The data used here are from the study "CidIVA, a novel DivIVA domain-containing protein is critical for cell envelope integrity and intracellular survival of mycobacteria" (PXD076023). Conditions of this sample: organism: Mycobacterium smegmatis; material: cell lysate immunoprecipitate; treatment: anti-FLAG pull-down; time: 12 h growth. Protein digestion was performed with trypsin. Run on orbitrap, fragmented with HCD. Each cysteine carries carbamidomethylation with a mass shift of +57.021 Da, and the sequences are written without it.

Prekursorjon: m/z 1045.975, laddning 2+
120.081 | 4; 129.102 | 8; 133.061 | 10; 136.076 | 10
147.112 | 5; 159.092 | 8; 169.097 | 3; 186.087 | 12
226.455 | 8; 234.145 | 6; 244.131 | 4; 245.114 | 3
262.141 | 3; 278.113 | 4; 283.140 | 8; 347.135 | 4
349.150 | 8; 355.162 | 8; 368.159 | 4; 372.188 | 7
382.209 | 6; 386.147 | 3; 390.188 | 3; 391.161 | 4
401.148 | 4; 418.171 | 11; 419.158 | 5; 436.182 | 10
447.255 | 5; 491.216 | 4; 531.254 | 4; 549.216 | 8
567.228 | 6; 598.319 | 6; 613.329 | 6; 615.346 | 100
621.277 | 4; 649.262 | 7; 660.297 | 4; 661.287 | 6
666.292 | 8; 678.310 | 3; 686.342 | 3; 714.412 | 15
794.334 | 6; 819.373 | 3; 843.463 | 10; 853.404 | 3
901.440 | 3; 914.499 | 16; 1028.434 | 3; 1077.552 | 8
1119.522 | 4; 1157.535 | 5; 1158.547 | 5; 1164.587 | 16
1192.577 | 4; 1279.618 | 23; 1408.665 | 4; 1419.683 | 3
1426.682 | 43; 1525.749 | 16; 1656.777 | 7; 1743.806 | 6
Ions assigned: nothing assigned
Interpretation: none found
Precursor neutral mass: 2089.935 Da